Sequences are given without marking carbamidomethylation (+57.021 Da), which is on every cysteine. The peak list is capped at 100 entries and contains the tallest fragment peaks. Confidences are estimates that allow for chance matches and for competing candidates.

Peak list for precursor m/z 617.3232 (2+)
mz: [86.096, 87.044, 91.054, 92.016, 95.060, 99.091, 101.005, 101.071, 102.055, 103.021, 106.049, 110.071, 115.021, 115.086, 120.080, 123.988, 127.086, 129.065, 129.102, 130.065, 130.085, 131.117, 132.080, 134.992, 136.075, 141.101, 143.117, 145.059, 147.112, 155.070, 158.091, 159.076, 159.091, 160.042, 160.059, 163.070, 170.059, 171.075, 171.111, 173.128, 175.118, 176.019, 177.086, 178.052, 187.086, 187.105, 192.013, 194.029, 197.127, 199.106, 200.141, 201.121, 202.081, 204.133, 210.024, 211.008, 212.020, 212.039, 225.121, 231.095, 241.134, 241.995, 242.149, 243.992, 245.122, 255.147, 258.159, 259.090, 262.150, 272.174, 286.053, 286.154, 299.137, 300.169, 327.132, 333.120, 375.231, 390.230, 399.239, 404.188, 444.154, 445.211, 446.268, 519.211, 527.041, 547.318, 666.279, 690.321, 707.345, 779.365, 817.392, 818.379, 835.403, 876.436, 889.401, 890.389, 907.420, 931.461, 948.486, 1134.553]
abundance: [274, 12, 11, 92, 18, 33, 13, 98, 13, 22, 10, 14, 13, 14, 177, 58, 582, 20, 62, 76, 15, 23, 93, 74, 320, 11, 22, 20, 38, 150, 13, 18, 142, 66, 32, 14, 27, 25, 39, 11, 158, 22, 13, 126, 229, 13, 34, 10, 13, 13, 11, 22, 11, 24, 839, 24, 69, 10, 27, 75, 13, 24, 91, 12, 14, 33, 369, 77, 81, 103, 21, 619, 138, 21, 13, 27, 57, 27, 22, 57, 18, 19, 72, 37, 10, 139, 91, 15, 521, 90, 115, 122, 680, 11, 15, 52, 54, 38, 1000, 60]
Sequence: VWLQCTAISR - 99%
Calculated monoisotopic mass: 1232.6336 Da; Error: -1.4 ppm; Bonds covered: 9 of 9; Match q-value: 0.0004; Species: Homo sapiens; Observed mass: 1232.632 Da; Residues the ladder does not order: none
Ions assigned: y8 948.486; y7 835.403; b2 286.154; y6 707.345; a2 258.159; immonium L/I 86.096; y1 175.118; immonium W 159.091; y5 547.318; y7-NH3 818.379; y7-H2O 817.392; internal WL-CO 272.174; immonium Q 101.071; internal LQ 242.149; y2 262.150; y4 446.268; y9 1134.553; y3 375.231; y8-NH3 931.461; internal CTA 333.120; internal IS 201.121; b3 399.239; internal WL 300.169; y6-NH3 690.321; y2-NH3 245.122; y1-NH3 158.091; internal IS-CO 173.128

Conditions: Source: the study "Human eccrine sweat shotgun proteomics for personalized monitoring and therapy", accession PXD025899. The sample was taken from Homo sapiens. Sample conditions: material: eccrine sweat; clinical group: healthy. The protein sample was treated with trypsin for digestion. Mass spectrometer: Q Exactive Plus. Peaks come from MaxQuant's processed lists, in which most multiply charged fragments are given as 1+.